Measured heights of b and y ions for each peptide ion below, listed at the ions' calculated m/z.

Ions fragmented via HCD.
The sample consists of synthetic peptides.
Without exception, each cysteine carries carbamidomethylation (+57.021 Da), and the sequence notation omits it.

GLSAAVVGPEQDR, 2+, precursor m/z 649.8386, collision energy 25
(171.113 4) [b2]
(175.119 2) [y1]
(258.145 5) [b3]
(290.146 1) [y2]
(329.182 10) [b4]
(351.164 1) [y6^2]
(400.219 19) [b5]
(400.698 2) [y7^2]
(418.204 1) [y3]
(450.233 2) [y8^2]
(485.751 1) [y9^2]
(499.287 30) [b6]
(521.270 1) [y10^2]
(547.247 1) [y4]
(564.786 2) [y11^2]
(598.356 17) [b7]
(644.300 32) [y5]
(655.377 6) [b8]
(701.321 100) [y6]
(752.430 1) [b9]
(800.390 60) [y7]
(881.473 1) [b10]
(899.458 23) [y8]
(970.495 13) [y9]
(1009.531 1) [b11]
(1041.532 2) [y10]
(1124.558 1) [b12]
(1128.564 3) [y11]

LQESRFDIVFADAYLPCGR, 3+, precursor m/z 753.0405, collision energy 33
(175.119 24) [y1]
(242.150 16) [b2]
(245.116 8) [y4^2]
(438.714 10) [b7^2]
(489.224 100) [y4]
(495.256 11) [b8^2]
(544.790 12) [b9^2]
(602.308 42) [y5]
(618.325 3) [b10^2]
(711.357 10) [b12^2]
(761.394 3) [b6]
(765.371 64) [y6]
(836.408 31) [y7]
(876.421 42) [b7]
(951.435 42) [y8]
(989.505 42) [b8]
(1022.472 26) [y9]
(1088.573 50) [b9]
(1169.541 13) [y10]
(1235.642 5) [b10]

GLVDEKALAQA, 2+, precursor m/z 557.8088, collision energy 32
(171.113 100) [b2]
(218.114 33) [y2]
(270.181 25) [b3]
(289.151 16) [y3]
(385.208 10) [b4]
(402.235 3) [y4]
(413.737 2) [b8^2]
(449.256 4) [b9^2]
(472.756 1) [y9^2]
(473.272 4) [y5]
(514.251 9) [b5]
(529.298 4) [y10^2]
(601.367 17) [y6]
(642.346 7) [b6]
(713.383 39) [b7]
(730.409 18) [y7]
(826.467 28) [b8]
(845.436 56) [y8]
(897.504 34) [b9]
(944.505 23) [y9]
(1025.563 2) [b10]

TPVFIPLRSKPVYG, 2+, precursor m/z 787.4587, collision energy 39
(199.108 43) [b2]
(239.103 12) [y2]
(298.176 53) [b3]
(338.171 1) [y3]
(435.224 7) [y4]
(445.245 34) [b4]
(508.798 2) [y9^2]
(558.329 3) [b5]
(563.319 2) [y5]
(565.340 15) [y10^2]
(650.351 2) [y6]
(806.452 3) [y7]
(919.536 2) [y8]
(1016.589 100) [y9]
(1129.673 25) [y10]
(1139.693 6) [b10]
(1276.741 39) [y11]
(1375.810 17) [y12]
(1472.862 1) [y13]

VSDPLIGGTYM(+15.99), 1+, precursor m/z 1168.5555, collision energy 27
(166.053 12) [y1]
(302.135 6) [b3]
(329.117 38) [y2]
(399.187 10) [b4]
(430.164 10) [y3]
(487.186 11) [y4]
(512.271 58) [b5]
(544.207 74) [y5]
(625.356 100) [b6]
(657.291 61) [y6]
(682.377 32) [b7]
(739.398 24) [b8]
(770.375 3) [y7]
(840.446 37) [b9]
(867.428 75) [y8]
(982.455 11) [y9]
(1003.509 14) [b10]
(1069.487 1) [y10]

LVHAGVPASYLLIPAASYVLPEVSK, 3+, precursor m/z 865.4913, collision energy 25
(147.113 1) [y1]
(234.145 6) [y2]
(333.213 2) [y3]
(416.737 1) [b9^2]
(462.256 1) [y4]
(498.269 21) [b10^2]
(554.811 80) [b11^2]
(559.309 30) [y5]
(611.353 71) [b12^2]
(630.845 67) [y12^2]
(667.895 18) [b13^2]
(672.393 10) [y6]
(687.387 8) [y13^2]
(751.940 1) [b15^2]
(771.461 11) [y7]
(787.459 2) [b16^2]
(830.975 1) [b17^2]
(832.468 4) [b9]
(934.524 6) [y8]
(962.041 3) [b19^2]
(995.531 17) [b10]
(1018.583 2) [b20^2]
(1021.556 13) [y9]
(1092.594 7) [y10]
(1108.615 22) [b11]
(1163.631 3) [y11]
(1221.699 25) [b12]
(1260.683 100) [y12]
(1334.783 31) [b13]
(1373.767 4) [y13]
(1486.852 1) [y14]

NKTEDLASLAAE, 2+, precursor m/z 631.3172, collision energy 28
(148.060 100) [y1]
(219.098 96) [y2]
(243.145 10) [b2]
(290.135 29) [y3]
(344.193 4) [b3]
(386.695 6) [b7^2]
(403.219 4) [y4]
(430.211 18) [b8^2]
(486.753 11) [b9^2]
(490.251 4) [y5]
(522.272 10) [b10^2]
(561.288 6) [y6]
(588.262 12) [b5]
(674.372 4) [y7]
(701.346 12) [b6]
(772.384 24) [b7]
(789.399 3) [y8]
(859.416 65) [b8]
(972.500 41) [b9]
(1043.537 34) [b10]
(1114.574 10) [b11]

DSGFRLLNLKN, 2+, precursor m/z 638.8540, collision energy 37
(133.061 10) [y1]
(203.066 8) [b2]
(260.088 2) [b3]
(261.156 31) [y2]
(338.674 2) [b6^2]
(374.240 3) [y3]
(395.216 2) [b7^2]
(407.156 2) [b4]
(452.238 2) [b8^2]
(488.283 2) [y4]
(508.780 1) [b9^2]
(563.257 18) [b5]
(572.827 10) [b10^2]
(581.341 2) [y10^2]
(601.367 1) [y5]
(676.341 14) [b6]
(714.451 1) [y6]
(789.425 31) [b7]
(870.552 1) [y7]
(903.468 100) [b8]
(1016.552 32) [b9]
(1074.642 2) [y9]
(1144.647 2) [b10]

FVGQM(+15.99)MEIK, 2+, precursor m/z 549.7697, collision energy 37
(147.113 43) [y1]
(247.144 47) [b2]
(260.197 57) [y2]
(304.166 6) [b3]
(389.239 22) [y3]
(426.701 1) [y7^2]
(476.236 2) [y8^2]
(520.280 38) [y4]
(579.260 2) [b5]
(667.315 29) [y5]
(795.374 7) [y6]
(852.395 100) [y7]
(951.464 10) [y8]

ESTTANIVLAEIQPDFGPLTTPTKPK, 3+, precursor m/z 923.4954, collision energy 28
(147.113 2) [y1]
(217.082 9) [b2]
(244.166 17) [y2]
(318.130 2) [b3]
(419.177 2) [b4]
(490.214 6) [b5]
(491.800 6) [y9^2]
(520.311 5) [y10^2]
(570.361 20) [y5]
(593.845 7) [y11^2]
(604.257 7) [b6]
(651.359 2) [y12^2]
(671.409 11) [y6]
(699.885 61) [y13^2]
(717.341 14) [b7]
(763.914 12) [y14^2]
(772.456 7) [y7]
(816.410 7) [b8]
(820.456 12) [y15^2]
(884.978 24) [y16^2]
(920.496 46) [y17^2]
(929.494 3) [b9]
(977.038 69) [y18^2]
(982.593 13) [y9]
(1000.531 3) [b10]
(1026.572 100) [y19^2]
(1039.615 18) [y10]
(1083.115 25) [y20^2]
(1129.573 5) [b11]
(1140.136 51) [y21^2]
(1175.654 27) [y22^2]
(1186.683 10) [y11]
(1226.178 15) [y23^2]
(1276.702 11) [y24^2]
(1301.710 6) [y12]
(1398.763 87) [y13]
(1526.821 13) [y14]
(1639.905 4) [y15]

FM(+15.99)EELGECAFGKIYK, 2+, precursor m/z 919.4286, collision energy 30
(147.113 16) [y1]
(295.111 47) [b2]
(310.176 39) [y2]
(423.260 18) [y3]
(424.154 28) [b3]
(551.355 9) [y4]
(553.196 42) [b4]
(586.792 2) [y10^2]
(608.377 29) [y5]
(643.334 7) [y11^2]
(666.280 9) [b5]
(707.855 4) [y12^2]
(723.302 4) [b6]
(755.445 19) [y6]
(764.844 2) [b13^2]
(772.377 17) [y13^2]
(826.482 15) [y7]
(845.894 12) [y14^2]
(852.344 5) [b7]
(986.513 32) [y8]
(1083.412 4) [b9]
(1115.555 16) [y9]
(1172.577 100) [y10]
(1230.481 5) [b10]
(1285.661 42) [y11]
(1414.703 19) [y12]
(1528.681 6) [b13]
(1543.746 30) [y13]
(1691.744 2) [b14]

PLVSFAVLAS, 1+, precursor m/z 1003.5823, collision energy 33
(211.144 100) [b2]
(310.213 57) [b3]
(397.245 43) [b4]
(544.313 25) [b5]
(615.350 64) [b6]
(714.419 31) [b7]
(827.503 5) [b8]

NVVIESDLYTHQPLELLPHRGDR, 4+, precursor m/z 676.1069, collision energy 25
(175.119 3) [y1]
(214.119 35) [b2]
(284.160 2) [y7^3]
(313.187 20) [b3]
(369.194 1) [y6^2]
(426.271 2) [b4]
(482.278 2) [y8^2]
(523.287 1) [y13^3]
(546.799 1) [y9^2]
(555.314 1) [b5]
(556.969 1) [y14^3]
(611.324 1) [y15^3]
(649.018 3) [y16^3]
(651.867 4) [y11^2]
(687.361 3) [y17^3]
(715.897 2) [y12^2]
(716.371 13) [y18^3]
(759.385 34) [y19^3]
(784.426 4) [y13^2]
(797.080 65) [y20^3]
(830.103 100) [y21^3]
(834.950 5) [y14^2]
(863.126 1) [y22^3]
(916.482 4) [y15^2]
(973.024 1) [y16^2]
(1030.537 1) [y17^2]
(1031.546 1) [b18^2]
(1074.053 2) [y18^2]
(1138.575 3) [y19^2]